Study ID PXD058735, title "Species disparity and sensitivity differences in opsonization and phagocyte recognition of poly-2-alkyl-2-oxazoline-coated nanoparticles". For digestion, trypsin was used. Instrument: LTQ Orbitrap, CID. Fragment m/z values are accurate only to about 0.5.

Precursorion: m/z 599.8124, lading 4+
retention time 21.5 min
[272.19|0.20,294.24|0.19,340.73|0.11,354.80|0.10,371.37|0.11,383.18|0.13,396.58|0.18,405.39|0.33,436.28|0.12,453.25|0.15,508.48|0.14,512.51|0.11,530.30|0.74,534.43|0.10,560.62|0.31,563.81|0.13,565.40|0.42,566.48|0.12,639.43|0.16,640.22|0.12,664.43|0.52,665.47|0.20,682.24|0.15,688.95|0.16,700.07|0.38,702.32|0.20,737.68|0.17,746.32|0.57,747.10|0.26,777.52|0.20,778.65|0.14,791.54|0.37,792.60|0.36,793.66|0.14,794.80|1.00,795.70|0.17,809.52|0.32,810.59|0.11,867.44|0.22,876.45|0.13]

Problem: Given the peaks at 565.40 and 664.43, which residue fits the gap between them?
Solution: The two peaks differ by 99.03; this matches valine (V), residue mass 99.07.

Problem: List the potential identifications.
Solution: HRPGPYTPNVNEEIQVGHVPR
Posterior probability: 99%

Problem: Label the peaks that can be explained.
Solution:
  272.19 y2
  294.24 b2
  354.80 b6^2
  371.37 y3
  405.39 b7^2
  508.48 y4
  530.30 y14^3
  560.62 b10^2
  565.40 y5
  566.48 y5 M+1
  639.43 y11^2
  664.43 y6
  665.47 y6 M+1
  682.24 b12^2
  688.95 y12^2
  746.32 b13^2 or y13^2
  794.80 y14^2
  809.52 b7
  810.59 b7 M+1

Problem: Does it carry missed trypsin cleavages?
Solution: No site was missed.